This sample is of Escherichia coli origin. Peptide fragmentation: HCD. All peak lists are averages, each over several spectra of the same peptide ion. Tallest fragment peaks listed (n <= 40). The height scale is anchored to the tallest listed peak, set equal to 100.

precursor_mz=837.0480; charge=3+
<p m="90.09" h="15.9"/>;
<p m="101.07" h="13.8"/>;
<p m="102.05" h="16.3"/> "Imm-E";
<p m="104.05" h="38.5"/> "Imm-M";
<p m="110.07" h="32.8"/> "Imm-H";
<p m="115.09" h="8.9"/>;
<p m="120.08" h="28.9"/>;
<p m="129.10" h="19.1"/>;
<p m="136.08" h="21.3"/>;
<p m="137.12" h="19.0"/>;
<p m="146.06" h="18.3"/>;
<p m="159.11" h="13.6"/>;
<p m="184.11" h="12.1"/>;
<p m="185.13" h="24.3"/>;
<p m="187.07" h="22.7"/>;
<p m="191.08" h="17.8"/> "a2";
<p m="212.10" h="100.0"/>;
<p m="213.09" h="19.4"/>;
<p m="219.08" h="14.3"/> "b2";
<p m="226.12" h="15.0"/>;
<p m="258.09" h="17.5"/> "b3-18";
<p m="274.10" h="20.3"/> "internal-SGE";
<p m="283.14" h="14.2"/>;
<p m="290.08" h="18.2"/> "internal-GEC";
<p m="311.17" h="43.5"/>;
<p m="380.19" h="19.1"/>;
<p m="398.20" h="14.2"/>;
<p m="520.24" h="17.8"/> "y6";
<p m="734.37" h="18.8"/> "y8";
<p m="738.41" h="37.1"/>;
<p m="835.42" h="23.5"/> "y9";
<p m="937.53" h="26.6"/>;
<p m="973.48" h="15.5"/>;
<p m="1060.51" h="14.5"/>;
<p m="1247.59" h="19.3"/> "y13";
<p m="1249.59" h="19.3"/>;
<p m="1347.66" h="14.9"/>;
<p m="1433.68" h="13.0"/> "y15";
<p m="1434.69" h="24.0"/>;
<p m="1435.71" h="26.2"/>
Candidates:
  MSGECAPN[+0.9840]VSVSVSTSHTTISGGGSR [60%]
  anything else [40%]